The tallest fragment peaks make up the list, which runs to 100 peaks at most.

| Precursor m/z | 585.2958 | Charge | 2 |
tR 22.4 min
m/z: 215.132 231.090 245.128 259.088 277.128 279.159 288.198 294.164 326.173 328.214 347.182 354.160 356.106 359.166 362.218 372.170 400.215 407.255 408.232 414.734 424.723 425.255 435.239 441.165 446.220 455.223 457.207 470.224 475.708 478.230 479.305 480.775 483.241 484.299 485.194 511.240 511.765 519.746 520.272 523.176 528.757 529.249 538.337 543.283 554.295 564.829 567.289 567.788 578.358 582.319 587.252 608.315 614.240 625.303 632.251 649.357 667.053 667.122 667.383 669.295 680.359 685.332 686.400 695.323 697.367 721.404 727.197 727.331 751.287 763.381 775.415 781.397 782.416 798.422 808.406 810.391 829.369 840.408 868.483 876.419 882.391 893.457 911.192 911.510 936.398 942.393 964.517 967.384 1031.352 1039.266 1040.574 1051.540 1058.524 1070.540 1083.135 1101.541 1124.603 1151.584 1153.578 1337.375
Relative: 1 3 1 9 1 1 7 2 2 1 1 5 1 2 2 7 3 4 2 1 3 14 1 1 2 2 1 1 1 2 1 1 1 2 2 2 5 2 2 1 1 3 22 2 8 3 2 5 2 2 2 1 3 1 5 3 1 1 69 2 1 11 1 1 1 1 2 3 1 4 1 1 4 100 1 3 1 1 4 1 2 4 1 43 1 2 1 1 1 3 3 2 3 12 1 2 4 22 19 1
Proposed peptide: EEIMEIHRI
Est. probability: 99%
Mods: none
Precursor error: -12.0 ppm
Bond coverage: 7 of 8
Protein match: Basic helix-loop-helix ARNT-like protein 1 (BMAL1, O00327)
Location: 501-509
Species: Homo sapiens
Precursor neutral mass: 1168.577 Da
Order not shown by the fragments: none
Peak labels:
288.198 → y2
425.255 → y3
538.337 → y4
667.383 → y5
798.422 → y6
911.510 → y7
259.088 → b2
372.170 → b3
632.251 → b5
882.391 → b7
519.746 → b8(2+)
408.232 → y3-NH3
781.397 → y6-NH3
511.765 → y8-H2O(2+)
354.160 → b3-H2O
485.194 → b4-H2O
614.240 → b5-H2O
727.331 → b6-H2O
511.240 → b8-NH3(2+)
231.090 → a2
245.128 → internal-IM
294.164 → internal-HR

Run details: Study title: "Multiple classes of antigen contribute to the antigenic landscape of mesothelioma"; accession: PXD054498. The sample was sourced from Homo sapiens. Experimental condition: material: pleural effusion cells; clinical group: epithelioid malignant pleural mesothelioma; extract: HLA class I peptides (W6/32 immunoprecipitation). Digestion enzyme: none used. The mass spectrometer used for acquisition was Bruker Daltonics timsTOF series.